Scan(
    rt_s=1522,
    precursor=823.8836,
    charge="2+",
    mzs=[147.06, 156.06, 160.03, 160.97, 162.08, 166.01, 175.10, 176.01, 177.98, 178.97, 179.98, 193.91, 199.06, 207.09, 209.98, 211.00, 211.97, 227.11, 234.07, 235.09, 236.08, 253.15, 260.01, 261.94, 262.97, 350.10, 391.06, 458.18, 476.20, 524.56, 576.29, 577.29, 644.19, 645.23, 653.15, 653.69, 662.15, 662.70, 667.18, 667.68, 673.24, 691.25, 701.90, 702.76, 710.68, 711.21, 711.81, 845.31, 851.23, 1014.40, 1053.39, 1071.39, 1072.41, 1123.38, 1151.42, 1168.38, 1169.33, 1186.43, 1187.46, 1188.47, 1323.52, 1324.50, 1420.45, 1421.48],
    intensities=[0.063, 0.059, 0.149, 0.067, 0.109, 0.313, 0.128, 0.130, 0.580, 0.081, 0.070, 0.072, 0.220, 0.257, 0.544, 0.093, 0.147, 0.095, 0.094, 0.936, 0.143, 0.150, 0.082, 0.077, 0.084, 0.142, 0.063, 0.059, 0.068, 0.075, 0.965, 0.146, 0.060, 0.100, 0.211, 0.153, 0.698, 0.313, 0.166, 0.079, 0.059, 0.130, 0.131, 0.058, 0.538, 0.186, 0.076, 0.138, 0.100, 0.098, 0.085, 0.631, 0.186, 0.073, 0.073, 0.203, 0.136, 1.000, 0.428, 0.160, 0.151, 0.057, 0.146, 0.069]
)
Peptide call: LIPHN(+0.98)GYC(+57.02)DGKSER
Reliability: 0.95
Chemical formula: C69H107N21O24S; Share of listed intensity explained: 49%; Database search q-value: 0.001; Residues whose order the peaks leave open: D9-K11, S12-E13
Interpreted peaks: 175.10 y1, 199.06 a2, 227.11 b2, 391.06 y3, 576.29 y5 or b5, 662.15 y11 2+, 673.24 y6-H2O, 691.25 y6, 701.90 y12-H2O 2+, 710.68 y12 2+, 851.23 y7, 1014.40 y8, 1053.39 b9-H2O or y9-H2O, 1071.39 y9, 1072.41 y9 iso1, 1168.38 y10-H2O, 1169.33 y10-H2O iso1, 1186.43 y10, 1187.46 y10 iso1, 1323.52 y11, 1324.50 y11 iso1, 1420.45 y12, 1421.48 y12 iso1

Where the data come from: Cleavage enzyme: trypsin. Frag. method: HCD. MS2 resolution: low (0.5 m/z tolerance).